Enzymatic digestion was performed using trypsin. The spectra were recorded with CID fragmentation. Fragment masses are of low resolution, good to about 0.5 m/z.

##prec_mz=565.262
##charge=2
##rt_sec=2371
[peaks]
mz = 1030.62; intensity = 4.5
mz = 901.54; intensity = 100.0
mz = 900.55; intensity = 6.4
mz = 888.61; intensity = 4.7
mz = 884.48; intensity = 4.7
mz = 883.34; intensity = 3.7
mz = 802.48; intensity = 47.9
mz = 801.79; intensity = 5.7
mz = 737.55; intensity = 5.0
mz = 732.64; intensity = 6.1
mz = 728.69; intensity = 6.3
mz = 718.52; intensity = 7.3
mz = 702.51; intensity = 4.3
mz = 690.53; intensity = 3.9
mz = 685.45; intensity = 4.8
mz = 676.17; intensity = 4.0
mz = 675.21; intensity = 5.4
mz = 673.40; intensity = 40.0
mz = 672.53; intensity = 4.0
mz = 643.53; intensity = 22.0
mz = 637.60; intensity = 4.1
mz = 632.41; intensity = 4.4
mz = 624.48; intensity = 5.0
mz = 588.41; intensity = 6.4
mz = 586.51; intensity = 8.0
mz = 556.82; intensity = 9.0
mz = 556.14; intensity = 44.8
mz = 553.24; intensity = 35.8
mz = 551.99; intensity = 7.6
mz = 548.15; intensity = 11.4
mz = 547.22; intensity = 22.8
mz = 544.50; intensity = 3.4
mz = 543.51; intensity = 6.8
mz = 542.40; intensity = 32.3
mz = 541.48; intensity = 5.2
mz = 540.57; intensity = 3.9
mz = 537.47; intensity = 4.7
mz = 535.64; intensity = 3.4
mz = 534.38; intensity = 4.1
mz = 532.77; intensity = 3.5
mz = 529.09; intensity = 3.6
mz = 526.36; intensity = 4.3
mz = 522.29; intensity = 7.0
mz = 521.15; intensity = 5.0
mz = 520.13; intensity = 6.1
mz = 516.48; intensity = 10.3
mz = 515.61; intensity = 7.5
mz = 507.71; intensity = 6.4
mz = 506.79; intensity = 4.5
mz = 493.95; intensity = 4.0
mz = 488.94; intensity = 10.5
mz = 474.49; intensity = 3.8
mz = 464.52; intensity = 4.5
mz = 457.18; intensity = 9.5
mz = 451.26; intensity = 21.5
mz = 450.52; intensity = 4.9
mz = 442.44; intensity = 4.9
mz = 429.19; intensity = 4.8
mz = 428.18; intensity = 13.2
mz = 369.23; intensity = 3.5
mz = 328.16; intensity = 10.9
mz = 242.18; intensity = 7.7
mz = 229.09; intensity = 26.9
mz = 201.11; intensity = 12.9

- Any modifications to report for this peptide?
  Yes. Reportable: a heavy SILAC label on R10.

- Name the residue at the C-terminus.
  Arginine (R).

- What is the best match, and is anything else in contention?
  VEVEMNGEGR(+10.01)
Estimated probability: 0.99

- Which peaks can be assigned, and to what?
  a2: 201.11
b2: 229.09
y2: 242.18
b3: 328.16
y4: 428.18
y8(2+): 451.26
b4: 457.18
y5: 542.40
y5 M+1: 543.51
precursor-H2O(2+): 556.14
b5: 588.41
y6: 673.40
b6-NH3: 685.45
b6: 702.51
y7: 802.48
y8-H2O: 883.34
y8-NH3: 884.48
y8: 901.54
y9: 1030.62

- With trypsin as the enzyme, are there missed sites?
  Count: 0.

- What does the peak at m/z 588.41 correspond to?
  The peak at m/z 588.41 is assigned to b5, which represents the first 5 residues (VEVEM), charge 1+.